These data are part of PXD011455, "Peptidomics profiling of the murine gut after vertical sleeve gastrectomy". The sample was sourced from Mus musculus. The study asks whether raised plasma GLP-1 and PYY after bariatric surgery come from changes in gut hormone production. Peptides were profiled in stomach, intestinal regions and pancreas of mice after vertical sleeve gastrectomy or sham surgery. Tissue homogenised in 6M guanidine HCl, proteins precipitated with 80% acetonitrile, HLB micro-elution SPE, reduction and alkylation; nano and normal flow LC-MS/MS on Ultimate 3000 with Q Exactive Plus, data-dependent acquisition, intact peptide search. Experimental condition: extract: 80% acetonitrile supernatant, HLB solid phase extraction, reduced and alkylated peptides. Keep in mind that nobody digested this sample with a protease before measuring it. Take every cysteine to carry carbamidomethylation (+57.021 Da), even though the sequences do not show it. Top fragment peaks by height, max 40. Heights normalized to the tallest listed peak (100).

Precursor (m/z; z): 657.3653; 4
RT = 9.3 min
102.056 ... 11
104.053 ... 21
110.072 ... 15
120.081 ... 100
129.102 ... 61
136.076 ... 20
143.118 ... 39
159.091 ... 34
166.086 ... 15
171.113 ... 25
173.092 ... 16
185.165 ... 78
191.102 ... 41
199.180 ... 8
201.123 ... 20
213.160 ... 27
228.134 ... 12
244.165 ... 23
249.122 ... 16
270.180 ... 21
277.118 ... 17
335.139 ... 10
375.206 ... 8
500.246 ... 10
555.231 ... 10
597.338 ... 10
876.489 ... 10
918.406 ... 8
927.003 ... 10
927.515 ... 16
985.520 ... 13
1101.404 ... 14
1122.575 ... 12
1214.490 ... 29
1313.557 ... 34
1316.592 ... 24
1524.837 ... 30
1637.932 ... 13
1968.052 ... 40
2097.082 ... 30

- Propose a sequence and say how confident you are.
  LVGLFEDTNLCAIHAKRVTIMPK (99%)

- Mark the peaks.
  y2 (244.165), y3 (375.206), y13 (1524.837), y14 (1637.932), y15(2+) (876.489), y16(2+) (927.003), y17 (1968.052), y18 (2097.082), y19(2+) (1122.575), b2 (213.160), b3 (270.180), y1-18 (129.102), a2 (185.165), GL-28 internal (143.118), GL internal (171.113), VT internal (201.123), NL internal (228.134), FE-28 internal (249.122), FE internal (277.118), imm. E (102.056), imm. M (104.053), imm. H (110.072), imm. F (120.081)

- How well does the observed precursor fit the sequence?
  Referenced to the computed m/z of 657.3606, the error is +7.1 ppm.

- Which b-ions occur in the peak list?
  b2 and b3.

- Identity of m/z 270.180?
  The annotation at m/z 270.180 is b3, which stands for the first 3 residues (LVG), charge 1+.